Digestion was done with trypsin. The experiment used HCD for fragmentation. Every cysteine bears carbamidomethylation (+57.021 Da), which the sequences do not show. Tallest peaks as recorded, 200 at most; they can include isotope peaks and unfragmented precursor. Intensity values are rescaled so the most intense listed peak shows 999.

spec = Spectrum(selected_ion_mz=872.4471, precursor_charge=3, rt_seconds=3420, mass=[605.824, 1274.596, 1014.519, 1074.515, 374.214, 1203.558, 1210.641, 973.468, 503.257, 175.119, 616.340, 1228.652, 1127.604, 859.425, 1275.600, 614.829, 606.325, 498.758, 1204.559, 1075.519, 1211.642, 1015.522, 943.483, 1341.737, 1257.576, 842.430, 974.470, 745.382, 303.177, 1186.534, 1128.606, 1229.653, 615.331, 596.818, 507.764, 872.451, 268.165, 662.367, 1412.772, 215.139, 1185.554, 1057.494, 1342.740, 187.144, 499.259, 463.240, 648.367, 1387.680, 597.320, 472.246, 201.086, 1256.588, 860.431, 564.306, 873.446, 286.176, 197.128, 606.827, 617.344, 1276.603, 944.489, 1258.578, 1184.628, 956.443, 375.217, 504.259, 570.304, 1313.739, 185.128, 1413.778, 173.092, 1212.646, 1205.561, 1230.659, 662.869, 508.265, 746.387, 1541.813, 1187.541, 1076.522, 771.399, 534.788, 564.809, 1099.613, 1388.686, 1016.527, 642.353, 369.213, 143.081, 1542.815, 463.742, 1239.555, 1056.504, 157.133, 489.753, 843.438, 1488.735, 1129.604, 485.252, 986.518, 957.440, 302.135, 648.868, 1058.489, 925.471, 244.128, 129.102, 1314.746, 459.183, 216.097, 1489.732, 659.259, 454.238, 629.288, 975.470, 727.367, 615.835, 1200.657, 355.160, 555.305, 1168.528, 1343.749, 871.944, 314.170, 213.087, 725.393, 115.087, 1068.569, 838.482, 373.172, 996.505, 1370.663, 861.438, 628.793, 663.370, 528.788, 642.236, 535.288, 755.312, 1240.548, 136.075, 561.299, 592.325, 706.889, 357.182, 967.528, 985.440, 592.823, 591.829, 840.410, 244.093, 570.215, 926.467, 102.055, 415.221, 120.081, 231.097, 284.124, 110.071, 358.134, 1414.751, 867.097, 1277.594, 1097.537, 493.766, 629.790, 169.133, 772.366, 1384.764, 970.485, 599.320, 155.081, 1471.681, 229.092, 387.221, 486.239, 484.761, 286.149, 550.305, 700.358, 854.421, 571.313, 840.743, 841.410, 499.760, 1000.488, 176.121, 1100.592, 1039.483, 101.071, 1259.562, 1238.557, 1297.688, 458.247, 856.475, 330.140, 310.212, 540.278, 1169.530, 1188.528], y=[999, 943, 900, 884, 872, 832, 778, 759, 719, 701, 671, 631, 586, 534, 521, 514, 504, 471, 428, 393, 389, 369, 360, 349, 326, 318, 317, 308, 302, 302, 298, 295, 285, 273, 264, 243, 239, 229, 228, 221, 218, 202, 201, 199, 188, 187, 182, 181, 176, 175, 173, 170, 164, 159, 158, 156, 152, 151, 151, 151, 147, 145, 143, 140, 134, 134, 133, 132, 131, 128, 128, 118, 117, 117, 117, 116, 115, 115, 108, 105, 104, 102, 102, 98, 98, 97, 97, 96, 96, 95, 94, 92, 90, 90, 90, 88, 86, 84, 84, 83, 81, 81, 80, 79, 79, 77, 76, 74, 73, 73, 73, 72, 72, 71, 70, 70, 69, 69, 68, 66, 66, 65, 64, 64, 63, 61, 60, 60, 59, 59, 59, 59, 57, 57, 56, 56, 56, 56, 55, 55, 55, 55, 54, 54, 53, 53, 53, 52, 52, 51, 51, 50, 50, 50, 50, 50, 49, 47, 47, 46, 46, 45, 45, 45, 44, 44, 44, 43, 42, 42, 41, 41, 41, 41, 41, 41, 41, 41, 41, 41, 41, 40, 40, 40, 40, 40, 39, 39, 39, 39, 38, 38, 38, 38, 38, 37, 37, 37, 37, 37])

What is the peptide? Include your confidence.
1) AATELREATALTIAETNNELEAQR: 0.99

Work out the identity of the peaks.
y1 (175.12), y2 (303.18), y3 (374.21), y4 (503.26), y5 (616.34), y6 (745.38), y7 (859.43), y8 (973.47), y9 (1074.52), y10 (1203.56), y11 (1274.60), y12 (1387.68), y13 (1488.74), b2 (143.08), b3 (244.13), b4 (373.17), b6 (642.35), b7 (771.40), b8 (842.43), b9 (943.48), b9(2+) (472.25), b10 (1014.52), b10(2+) (507.76), b11 (1127.60), b11(2+) (564.31), b12 (1228.65), b12(2+) (614.83), b13 (1341.74), b14 (1412.77), b14(2+) (706.89), b15 (1541.81), y2-17 (286.15), y5-17 (599.32), y6-18 (727.37), y8-17 (956.44), y9-18 (1056.50), y9-17 (1057.49), y10-18 (1185.55), y10-17 (1186.53), y11-18 (1256.59), y11-17 (1257.58), y11-18(2+) (628.79), y11-17(2+) (629.29), y12-17 (1370.66), b4-18 (355.16), b9-18 (925.47), b9-18(2+) (463.24), b10-18 (996.51), b10-18(2+) (498.76), b11-18(2+) (555.31), b12-18 (1210.64), b12-18(2+) (605.82), b13-18(2+) (662.37), a2 (115.09), a11 (1099.61), a12 (1200.66), a13 (1313.74), precursor(3+) (872.45), internal-AT-18 (155.08), internal-AL-28 (157.13), internal-AT (173.09), internal-AL (185.13), internal-LT-28 (187.14), internal-LT-18 (197.13), internal-EA (201.09), internal-TE-18 (213.09), internal-LT (215.14), internal-TN (216.10), internal-NN (229.09), internal-TE (231.10), internal-NE (244.09), internal-TAL-18 (268.17), internal-ATE-18 (284.12), internal-TAL (286.18), internal-ATE (302.14), internal-IAE (314.17), internal-TNN (330.14), internal-NNE (358.13), internal-TALT (387.22), internal-ATEL (415.22), internal-ETNN (459.18), immonium Q (101.07), immonium E (102.06), y1 13C (176.12), y3 13C (375.22), b9-18(2+) 13C (463.74), b10-18(2+) 13C (499.26), b10-18(2+) 13C2 (499.76), y4 13C (504.26), b10(2+) 13C (508.27), b11(2+) 13C (564.81), b12-18(2+) 13C (606.33), b12-18(2+) 13C2 (606.83), b12(2+) 13C (615.33), b12(2+) 13C2 (615.84), y5 13C (617.34), y11-17(2+) 13C (629.79), b13-18(2+) 13C (662.87), b13-18(2+) 13C2 (663.37), y6 13C (746.39), b8 13C (843.44), y7 13C (860.43), y7 13C2 (861.44), b9-18 13C (926.47), b9 13C (944.49), y8-17 13C (957.44), y8 13C (974.47), y8 13C2 (975.47), b10 13C (1015.52), b10 13C2 (1016.53), y9-17 13C (1058.49), y9 13C (1075.52), y9 13C2 (1076.52), b11 13C (1128.61), b11 13C2 (1129.60), y10-17 13C (1187.54), y10 13C (1204.56), y10 13C2 (1205.56), b12-18 13C (1211.64), b12-18 13C2 (1212.65), b12 13C (1229.65), b12 13C2 (1230.66), y11-17 13C (1258.58), y11 13C (1275.60), y11 13C2 (1276.60), a13 13C (1314.75), b13 13C (1342.74), b13 13C2 (1343.75), y12 13C (1388.69), b14 13C (1413.78), y13 13C (1489.73), b15 13C (1542.82)